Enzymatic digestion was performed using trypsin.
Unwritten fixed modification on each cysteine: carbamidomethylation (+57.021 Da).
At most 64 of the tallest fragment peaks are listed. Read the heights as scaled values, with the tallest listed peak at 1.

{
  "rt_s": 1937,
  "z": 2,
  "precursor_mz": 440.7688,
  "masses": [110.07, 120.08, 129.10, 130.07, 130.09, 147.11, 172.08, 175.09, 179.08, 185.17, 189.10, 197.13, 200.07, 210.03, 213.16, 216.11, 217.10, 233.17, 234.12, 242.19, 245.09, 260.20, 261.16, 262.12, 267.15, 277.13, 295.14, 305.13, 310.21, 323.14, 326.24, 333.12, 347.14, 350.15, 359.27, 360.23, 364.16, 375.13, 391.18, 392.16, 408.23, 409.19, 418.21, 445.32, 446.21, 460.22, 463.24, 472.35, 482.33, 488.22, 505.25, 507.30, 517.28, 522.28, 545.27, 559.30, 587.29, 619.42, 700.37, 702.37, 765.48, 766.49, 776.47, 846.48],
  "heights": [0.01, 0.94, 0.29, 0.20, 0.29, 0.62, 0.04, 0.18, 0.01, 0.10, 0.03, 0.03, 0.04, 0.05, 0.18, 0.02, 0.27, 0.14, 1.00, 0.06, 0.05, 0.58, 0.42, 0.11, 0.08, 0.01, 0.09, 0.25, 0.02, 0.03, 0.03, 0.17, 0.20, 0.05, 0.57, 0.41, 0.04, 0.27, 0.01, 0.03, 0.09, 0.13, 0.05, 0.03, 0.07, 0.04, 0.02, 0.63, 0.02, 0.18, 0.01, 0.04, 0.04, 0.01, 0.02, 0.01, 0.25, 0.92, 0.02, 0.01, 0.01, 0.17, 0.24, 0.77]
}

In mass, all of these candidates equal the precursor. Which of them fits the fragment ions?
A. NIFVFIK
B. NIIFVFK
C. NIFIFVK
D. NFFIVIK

The answer is D. Matching the b and y ions to the spectrum gives 3 for A, 2 for B, 2 for C and 9 for D.

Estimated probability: 99%
Annotated peaks: y(1) at 147.11 | y(2) at 260.20 | y(3) at 359.27 | y(4) at 472.35 | y(5) at 619.42 | y(5)++ at 310.21 | y(6) at 766.49 | b(2) at 262.12 | b(3) at 409.19 | y(1)-H2O at 129.10 | y(1)-NH3 at 130.09 | y(2)-H2O at 242.19 | b(2)-NH3 at 245.09 | b(3)-H2O at 391.18 | b(3)-NH3 at 392.16 | b(4)-NH3 at 505.25 | a(2) at 234.12 | int. IV-CO at 185.17 | int. IV at 213.16 | int. FI-CO at 233.17 | int. FI at 261.16 | int. FF-CO at 267.15 | int. FF at 295.14 | int. IVI at 326.24 | int. FIV at 360.23 | int. FFI at 408.23 | int. FFIV at 507.30 | Imm-F at 120.08